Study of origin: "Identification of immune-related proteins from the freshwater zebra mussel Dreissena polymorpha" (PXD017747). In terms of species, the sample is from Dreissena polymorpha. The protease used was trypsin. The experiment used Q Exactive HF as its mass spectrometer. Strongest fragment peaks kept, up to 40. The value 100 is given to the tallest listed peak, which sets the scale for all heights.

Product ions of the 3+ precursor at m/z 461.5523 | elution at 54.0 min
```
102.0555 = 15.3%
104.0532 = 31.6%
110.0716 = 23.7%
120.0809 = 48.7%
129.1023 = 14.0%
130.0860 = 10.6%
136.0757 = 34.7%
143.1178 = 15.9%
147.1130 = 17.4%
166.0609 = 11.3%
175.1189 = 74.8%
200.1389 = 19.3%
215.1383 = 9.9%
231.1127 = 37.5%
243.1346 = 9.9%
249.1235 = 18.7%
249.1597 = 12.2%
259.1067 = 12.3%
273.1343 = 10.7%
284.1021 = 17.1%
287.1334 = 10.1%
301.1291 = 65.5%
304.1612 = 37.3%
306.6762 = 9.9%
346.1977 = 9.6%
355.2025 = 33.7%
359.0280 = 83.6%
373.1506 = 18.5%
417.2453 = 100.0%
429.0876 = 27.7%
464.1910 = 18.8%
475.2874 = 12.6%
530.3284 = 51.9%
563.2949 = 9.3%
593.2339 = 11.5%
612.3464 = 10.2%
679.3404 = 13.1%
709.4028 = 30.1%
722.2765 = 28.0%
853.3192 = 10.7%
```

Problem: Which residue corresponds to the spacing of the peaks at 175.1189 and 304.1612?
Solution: The separation is 129.0423, consistent with glutamate (E) at residue mass 129.0426.

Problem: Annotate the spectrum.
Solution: 175.1189 is y1 +R, 304.1612 is y2 +E, 417.2453 is y3 +L, 530.3284 is y4 +L, 301.1291 is b2 +YH, 464.1910 is b3 +Y, 593.2339 is b4 +E, 722.2765 is b5 +E, 853.3192 is b6 +M, 287.1334 is y2-NH3, 273.1343 is a2, 215.1383 is internal-LE-CO, 243.1346 is internal-LE, 102.0555 is Imm-E, 104.0532 is Imm-M, 110.0716 is Imm-H, 136.0757 is Imm-Y

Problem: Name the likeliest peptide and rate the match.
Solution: YHYEEMLLER, probability 99%

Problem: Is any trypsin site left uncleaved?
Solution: No missed cleavages.